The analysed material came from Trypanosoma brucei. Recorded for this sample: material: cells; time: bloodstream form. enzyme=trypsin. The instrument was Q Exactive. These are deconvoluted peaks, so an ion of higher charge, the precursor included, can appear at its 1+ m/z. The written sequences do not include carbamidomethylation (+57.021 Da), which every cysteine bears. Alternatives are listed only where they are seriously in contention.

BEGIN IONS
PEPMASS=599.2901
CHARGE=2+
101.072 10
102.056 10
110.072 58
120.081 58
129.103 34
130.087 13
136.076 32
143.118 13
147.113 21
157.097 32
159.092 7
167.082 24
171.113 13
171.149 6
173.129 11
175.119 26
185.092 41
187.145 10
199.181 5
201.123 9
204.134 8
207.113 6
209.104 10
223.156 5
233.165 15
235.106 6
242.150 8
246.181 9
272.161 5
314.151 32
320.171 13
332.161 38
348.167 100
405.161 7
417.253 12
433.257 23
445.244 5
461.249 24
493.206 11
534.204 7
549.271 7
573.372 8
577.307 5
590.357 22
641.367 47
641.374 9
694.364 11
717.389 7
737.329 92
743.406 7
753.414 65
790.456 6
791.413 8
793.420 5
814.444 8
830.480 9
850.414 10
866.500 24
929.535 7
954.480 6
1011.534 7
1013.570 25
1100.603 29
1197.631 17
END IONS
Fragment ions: 348.167 b3, 737.329 y6, 110.072 imm(H), 120.081 imm(F), 129.103 y1-H2O, 461.249 b4, 433.257 a4, 147.113 y1, 130.087 y1-NH3, 320.171 a3, 493.206 y4, 101.072 imm(Q), 850.414 y7, 102.056 imm(E), 204.134 y2, 534.204 PFCE internal, 405.161 PFC internal
What it could be:
1) [Gln->pyro-Glu]-QVHIPFCEGK, 99%
Mods: cyclisation to pyroglutamate on the N-terminus; Chemical formula: C54H80N14O15S; Precursor error: +0.7 ppm; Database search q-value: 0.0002; Protein: non-specific serine/threonine protein kinase (Tb03.30P12.180, Q57ZE8); Residues: 198-207; Residues whose order the peaks leave open: Q1-H3, P5-F6, C7-E8